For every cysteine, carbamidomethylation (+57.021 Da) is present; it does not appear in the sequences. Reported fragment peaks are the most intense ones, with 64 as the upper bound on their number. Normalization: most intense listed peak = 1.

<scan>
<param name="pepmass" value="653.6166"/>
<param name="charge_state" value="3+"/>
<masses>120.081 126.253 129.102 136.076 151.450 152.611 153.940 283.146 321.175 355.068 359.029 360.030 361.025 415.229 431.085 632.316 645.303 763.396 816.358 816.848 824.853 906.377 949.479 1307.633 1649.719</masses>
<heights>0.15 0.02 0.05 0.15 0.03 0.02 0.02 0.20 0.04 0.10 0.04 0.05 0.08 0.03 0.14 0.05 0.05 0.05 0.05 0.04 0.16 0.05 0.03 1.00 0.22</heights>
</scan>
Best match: FYGDSDKTEETNNHSSK (tentative, 60%)
Precursor neutral mass: 1957.828 Da
Labelled peaks: 120.081 is F immonium, 129.102 is y1-18, 136.076 is Y immonium, 283.146 is a2, 321.175 is y3, 816.358 is y15-17(2+), 824.853 is y15(2+), 906.377 is y16(2+)

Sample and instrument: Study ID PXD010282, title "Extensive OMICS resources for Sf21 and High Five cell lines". Species listed for the study: Spodoptera frugiperda and Trichoplusia ni. Experimental condition: strain: High Five; material: cells; extract: tryptic peptides, high pH reversed-phase prefractionated; method: MaxQuant Andromeda peak list, HCD FTMS. Protease for the digest: trypsin. Peaks come from MaxQuant's processed lists, in which most multiply charged fragments are given as 1+.